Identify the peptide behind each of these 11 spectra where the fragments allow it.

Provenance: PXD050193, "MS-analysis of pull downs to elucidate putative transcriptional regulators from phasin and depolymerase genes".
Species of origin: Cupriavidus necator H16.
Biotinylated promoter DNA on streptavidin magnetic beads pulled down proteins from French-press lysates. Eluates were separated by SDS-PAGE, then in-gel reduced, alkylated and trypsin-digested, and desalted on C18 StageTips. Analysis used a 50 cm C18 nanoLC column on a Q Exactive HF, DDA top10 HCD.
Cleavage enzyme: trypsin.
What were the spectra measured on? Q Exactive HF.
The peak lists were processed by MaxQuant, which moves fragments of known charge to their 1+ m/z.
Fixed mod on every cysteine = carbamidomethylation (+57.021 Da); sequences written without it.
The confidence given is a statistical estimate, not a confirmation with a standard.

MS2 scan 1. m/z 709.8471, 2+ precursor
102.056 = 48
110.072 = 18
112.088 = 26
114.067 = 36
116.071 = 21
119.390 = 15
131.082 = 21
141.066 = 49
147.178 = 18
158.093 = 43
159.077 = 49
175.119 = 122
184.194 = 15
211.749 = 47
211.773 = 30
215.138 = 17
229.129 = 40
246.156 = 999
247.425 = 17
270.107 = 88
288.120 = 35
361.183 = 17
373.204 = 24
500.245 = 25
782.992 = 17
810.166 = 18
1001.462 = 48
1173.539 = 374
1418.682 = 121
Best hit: ASEISADRVEDAR (0.95)
Monoisotopic mass: 1417.6797 Da | Precursor mass error: -0.1 ppm | Source protein: 30S ribosomal protein S1 (rpsA, Q0KDH6) | Order taken from the database: A1-S2, I4-D7, R8-E10
Peak labels: imm(E) at 102.056; imm(R-NH3) at 112.088; a2 at 131.082; b2-H2O at 141.066; y1-NH3 at 158.093; b2 at 159.077; y1 at 175.119; y2-NH3 at 229.129; y2 at 246.156; b3-H2O at 270.107; b3 at 288.120; y3 at 361.183; y6++ at 373.204; internal DRVE at 500.245; y9-NH3 at 1001.462; b11 at 1173.539; precursor at 1418.682

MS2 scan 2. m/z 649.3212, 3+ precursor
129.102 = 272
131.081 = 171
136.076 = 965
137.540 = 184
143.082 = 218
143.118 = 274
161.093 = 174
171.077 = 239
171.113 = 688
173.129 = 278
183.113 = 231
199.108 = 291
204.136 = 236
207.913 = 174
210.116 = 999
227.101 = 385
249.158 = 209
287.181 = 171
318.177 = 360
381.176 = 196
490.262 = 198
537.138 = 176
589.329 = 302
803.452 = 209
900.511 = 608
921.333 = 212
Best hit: no reliable match

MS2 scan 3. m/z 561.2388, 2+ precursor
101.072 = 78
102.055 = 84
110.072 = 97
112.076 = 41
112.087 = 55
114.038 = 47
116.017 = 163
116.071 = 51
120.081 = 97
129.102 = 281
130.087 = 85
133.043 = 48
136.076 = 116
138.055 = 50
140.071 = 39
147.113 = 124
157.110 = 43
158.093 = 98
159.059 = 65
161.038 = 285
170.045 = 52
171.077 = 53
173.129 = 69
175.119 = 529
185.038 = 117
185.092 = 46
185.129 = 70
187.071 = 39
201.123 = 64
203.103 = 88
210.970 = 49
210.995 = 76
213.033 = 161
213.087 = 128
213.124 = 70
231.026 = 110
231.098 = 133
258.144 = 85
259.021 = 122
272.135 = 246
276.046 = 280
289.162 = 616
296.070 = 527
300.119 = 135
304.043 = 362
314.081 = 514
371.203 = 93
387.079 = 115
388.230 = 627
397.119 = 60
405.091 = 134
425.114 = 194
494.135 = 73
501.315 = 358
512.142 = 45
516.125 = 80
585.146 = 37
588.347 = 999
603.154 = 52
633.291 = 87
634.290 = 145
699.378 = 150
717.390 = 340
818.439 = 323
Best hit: unassigned

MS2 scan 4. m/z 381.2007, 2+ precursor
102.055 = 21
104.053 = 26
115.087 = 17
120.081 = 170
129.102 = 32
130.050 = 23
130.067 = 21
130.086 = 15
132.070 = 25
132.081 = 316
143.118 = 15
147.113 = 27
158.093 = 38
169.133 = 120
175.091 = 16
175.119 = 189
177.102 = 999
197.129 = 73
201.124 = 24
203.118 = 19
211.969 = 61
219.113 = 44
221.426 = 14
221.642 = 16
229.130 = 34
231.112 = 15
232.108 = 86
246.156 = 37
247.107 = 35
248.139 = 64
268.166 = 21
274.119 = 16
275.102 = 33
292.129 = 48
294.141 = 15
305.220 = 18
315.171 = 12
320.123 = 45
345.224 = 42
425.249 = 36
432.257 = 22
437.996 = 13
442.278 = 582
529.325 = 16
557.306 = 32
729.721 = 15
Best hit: unassigned

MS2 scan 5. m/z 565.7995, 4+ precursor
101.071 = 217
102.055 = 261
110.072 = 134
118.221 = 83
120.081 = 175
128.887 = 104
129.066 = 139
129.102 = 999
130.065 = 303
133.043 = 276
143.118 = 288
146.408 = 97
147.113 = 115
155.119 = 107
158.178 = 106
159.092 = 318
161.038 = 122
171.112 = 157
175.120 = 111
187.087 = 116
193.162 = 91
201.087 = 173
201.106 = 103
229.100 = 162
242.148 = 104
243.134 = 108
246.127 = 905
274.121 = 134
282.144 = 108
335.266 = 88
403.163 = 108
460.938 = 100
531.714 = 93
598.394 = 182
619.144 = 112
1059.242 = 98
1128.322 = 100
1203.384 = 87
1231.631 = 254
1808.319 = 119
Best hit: CLEAVAGSLKPFEQGLKQER (0.50)
Peak labels: imm(Q) at 101.071; imm(E) at 102.055; imm(F) at 120.081; a1 at 133.043; y1 at 175.120; internal AVA at 242.148; a2 at 246.127; b2 at 274.121; b3 at 403.163; y10 at 1231.631

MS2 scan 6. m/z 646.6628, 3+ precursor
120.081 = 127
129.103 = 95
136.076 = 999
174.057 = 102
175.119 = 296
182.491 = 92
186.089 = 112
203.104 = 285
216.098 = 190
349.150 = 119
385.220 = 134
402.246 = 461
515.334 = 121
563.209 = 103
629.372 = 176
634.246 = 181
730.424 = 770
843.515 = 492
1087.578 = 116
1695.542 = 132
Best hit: no peptide assigned

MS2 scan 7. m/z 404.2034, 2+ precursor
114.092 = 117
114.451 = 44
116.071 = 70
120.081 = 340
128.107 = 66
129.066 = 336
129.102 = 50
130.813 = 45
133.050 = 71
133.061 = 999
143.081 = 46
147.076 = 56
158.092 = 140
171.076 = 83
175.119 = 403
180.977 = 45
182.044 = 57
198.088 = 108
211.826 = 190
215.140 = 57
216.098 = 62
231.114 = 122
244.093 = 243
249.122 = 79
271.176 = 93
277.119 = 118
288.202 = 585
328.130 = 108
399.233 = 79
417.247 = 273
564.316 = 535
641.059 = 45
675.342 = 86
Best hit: GEGFELR (0.55)
Peak labels: imm(F) at 120.081; y1-NH3 at 158.092; y1 at 175.119; a3 at 216.098; b3 at 244.093; internal FE-CO at 249.122; y2-NH3 at 271.176; internal FE at 277.119; y2 at 288.202; y3-H2O at 399.233; y3 at 417.247; y4 at 564.316

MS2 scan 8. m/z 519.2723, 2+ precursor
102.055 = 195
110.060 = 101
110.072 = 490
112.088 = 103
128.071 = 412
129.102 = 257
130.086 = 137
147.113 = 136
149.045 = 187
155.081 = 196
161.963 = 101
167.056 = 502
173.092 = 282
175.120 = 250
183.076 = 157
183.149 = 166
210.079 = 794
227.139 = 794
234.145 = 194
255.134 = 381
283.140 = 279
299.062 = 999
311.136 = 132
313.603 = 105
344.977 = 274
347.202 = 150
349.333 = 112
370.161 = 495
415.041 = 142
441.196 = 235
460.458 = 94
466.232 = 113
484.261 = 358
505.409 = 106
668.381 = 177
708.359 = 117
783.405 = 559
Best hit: no peptide assigned

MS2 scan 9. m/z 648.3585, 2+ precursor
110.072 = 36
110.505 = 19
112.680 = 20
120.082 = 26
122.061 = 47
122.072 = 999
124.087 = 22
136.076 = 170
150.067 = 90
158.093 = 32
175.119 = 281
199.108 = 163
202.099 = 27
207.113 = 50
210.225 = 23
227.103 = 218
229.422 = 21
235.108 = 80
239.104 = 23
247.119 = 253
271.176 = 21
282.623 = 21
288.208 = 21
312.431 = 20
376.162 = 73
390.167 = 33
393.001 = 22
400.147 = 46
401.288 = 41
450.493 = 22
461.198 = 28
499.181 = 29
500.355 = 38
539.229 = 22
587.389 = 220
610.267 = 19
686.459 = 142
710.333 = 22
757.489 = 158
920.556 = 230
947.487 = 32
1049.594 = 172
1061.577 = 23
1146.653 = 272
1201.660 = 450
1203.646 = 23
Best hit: not identified

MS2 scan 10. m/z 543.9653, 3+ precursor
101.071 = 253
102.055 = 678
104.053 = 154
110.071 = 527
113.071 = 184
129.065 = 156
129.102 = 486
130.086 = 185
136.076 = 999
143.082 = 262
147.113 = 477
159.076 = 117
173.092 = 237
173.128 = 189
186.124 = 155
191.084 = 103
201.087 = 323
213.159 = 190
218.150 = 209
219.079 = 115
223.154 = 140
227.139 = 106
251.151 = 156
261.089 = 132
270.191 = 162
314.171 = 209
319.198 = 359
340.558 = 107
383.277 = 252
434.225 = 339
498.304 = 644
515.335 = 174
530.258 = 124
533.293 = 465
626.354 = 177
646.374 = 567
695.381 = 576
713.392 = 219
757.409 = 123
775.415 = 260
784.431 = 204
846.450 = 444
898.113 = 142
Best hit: no reliable match

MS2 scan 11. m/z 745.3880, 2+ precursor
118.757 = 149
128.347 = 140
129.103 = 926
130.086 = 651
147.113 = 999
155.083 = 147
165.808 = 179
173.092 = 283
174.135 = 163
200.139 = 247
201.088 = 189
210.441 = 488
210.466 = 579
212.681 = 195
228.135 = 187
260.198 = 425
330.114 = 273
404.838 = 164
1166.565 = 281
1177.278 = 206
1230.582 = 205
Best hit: unassigned